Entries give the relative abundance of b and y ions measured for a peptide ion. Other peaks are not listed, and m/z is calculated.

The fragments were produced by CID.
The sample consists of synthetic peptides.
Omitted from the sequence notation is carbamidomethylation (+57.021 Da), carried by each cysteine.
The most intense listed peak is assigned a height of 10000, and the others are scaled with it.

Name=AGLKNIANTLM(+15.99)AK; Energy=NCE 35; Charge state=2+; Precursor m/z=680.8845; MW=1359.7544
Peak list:
218.150[500] "y2"
242.150[400] "b3"
299.190[100] "b6^2"
347.184[100] "y6^2"
365.185[1801] "y3"
370.245[700] "b4"
382.702[200] "y7^2"
391.730[100] "b8^2"
439.244[200] "y8^2"
442.253[100] "b9^2"
478.269[1500] "y4"
484.288[5601] "b5"
496.266[300] "y9^2"
498.795[200] "b10^2"
560.313[7100] "y10^2"
572.313[500] "b11^2"
579.317[2800] "y5"
597.372[7598] "b6"
607.832[300] "b12^2"
616.855[4600] "y11^2"
645.366[1300] "y12^2"
668.409[2800] "b7"
693.360[3501] "y6"
764.397[10000] "y7"
782.452[1200] "b8"
877.481[9302] "y8"
883.500[800] "b9"
996.584[1600] "b10"
1119.619[400] "y10"
1143.619[1400] "b11"
1214.656[1100] "b12"
1232.703[300] "y11"

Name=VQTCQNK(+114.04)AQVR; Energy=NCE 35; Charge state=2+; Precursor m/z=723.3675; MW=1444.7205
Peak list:
228.134[400] "b2"
274.187[1400] "y2"
329.182[500] "b3"
402.246[2100] "y3"
473.283[4099] "y4"
479.265[200] "y7^2"
489.213[600] "b4"
559.280[500] "y8^2"
586.777[100] "b9^2"
609.804[10000] "y9^2"
617.271[500] "b5"
636.312[700] "b10^2"
673.833[400] "y10^2"
715.421[1700] "y5"
829.464[1801] "y6"
957.522[1400] "y7"
973.452[1200] "b7"
1044.489[1500] "b8"
1117.553[2300] "y8"
1172.548[1000] "b9"
1218.601[3000] "y9"
1271.616[1400] "b10"

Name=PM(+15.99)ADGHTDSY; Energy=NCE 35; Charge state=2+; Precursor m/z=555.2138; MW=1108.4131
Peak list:
182.081[1111] "y1"
245.095[2222] "b2"
269.113[2444] "y2"
313.124[889] "b6^2"
316.133[667] "b3"
363.647[1777] "b7^2"
384.140[667] "y3"
421.161[10000] "b8^2"
431.159[2222] "b4"
433.170[1555] "y8^2"
464.677[9331] "b9^2"
485.188[1333] "y4"
488.181[444] "b5"
506.687[444] "y9^2"
622.247[444] "y5"
625.240[3110] "b6"
679.268[1777] "y6"
726.288[1555] "b7"
794.295[1111] "y7"
841.315[2222] "b8"
865.332[3555] "y8"
928.346[444] "b9"
1012.368[667] "y9"

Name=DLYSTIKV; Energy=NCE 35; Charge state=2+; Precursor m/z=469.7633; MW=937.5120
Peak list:
229.118[3899] "b2"
246.181[1100] "y2"
355.708[600] "y6^2"
359.265[500] "y3"
392.182[1700] "b3"
411.224[6001] "b7^2"
412.250[300] "y7^2"
460.313[3101] "y4"
479.214[200] "b4"
547.345[3701] "y5"
580.261[200] "b5"
693.345[3899] "b6"
710.408[10000] "y6"
821.440[2500] "b7"

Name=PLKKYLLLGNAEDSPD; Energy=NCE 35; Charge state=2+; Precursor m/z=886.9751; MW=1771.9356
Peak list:
318.130[3899] "y3"
339.239[300] "b3"
433.157[200] "y4"
467.334[500] "b4"
485.328[200] "b8^2"
513.839[100] "b9^2"
562.199[300] "y5"
570.861[100] "b10^2"
606.379[500] "b11^2"
630.397[400] "b5"
633.236[500] "y6"
670.900[1500] "b12^2"
717.859[200] "y13^2"
728.414[8198] "b13^2"
743.481[2400] "b6"
747.279[600] "y7"
771.930[10000] "b14^2"
804.301[2700] "y8"
820.456[3899] "b15^2"
838.449[700] "y15^2"
856.565[5601] "b7"
917.385[1899] "y9"
969.650[6299] "b8"
1026.671[500] "b9"
1030.469[1700] "y10"
1140.714[1100] "b10"
1143.553[400] "y11"
1211.751[1300] "b11"
1306.616[600] "y12"
1340.794[800] "b12"
1434.711[900] "y13"
1455.821[3000] "b13"
1542.853[2700] "b14"

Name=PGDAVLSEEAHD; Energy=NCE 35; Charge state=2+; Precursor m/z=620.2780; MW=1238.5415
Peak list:
270.108[1801] "b3"
271.104[600] "y2"
341.146[1400] "b4"
342.141[700] "y3"
344.133[300] "y6^2"
400.675[400] "y7^2"
440.214[2500] "b5"
450.209[400] "y8^2"
471.183[700] "y4"
485.727[500] "y9^2"
543.241[600] "y10^2"
553.298[10000] "b6"
571.752[3999] "y11^2"
600.226[2400] "y5"
640.330[400] "b7"
687.258[3401] "y6"
769.373[300] "b8"
800.342[5400] "y7"
898.415[600] "b9"
899.411[1700] "y8"
969.452[1100] "b10"
970.448[800] "y9"
1085.475[300] "y10"
1142.496[400] "y11"

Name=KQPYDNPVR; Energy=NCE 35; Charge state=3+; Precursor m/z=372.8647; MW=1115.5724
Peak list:
175.119[1700] "y1"
177.610[100] "b3^2"
186.124[800] "y3^2"
243.145[500] "y4^2"
257.161[2000] "b2"
259.142[10000] "b4^2"
274.187[200] "y2"
300.659[300] "y5^2"
316.656[2600] "b5^2"
354.214[4900] "b3"
422.203[500] "b7^2"
430.717[7100] "y7^2"
471.738[300] "b8^2"
485.283[1000] "y4"
517.277[2900] "b4"
600.310[3999] "y5"
632.304[2000] "b5"
746.347[500] "b6"

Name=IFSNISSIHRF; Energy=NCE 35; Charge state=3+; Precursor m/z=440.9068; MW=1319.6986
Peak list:
166.086[500] "y1"
261.160[1000] "b2"
322.187[200] "y2"
373.701[200] "y6^2"
430.243[100] "y7^2"
459.246[300] "y3"
487.264[200] "y8^2"
530.780[10000] "y9^2"
575.319[100] "b5"
578.317[400] "b10^2"
604.315[2300] "y10^2"
659.362[200] "y5"
746.394[100] "y6"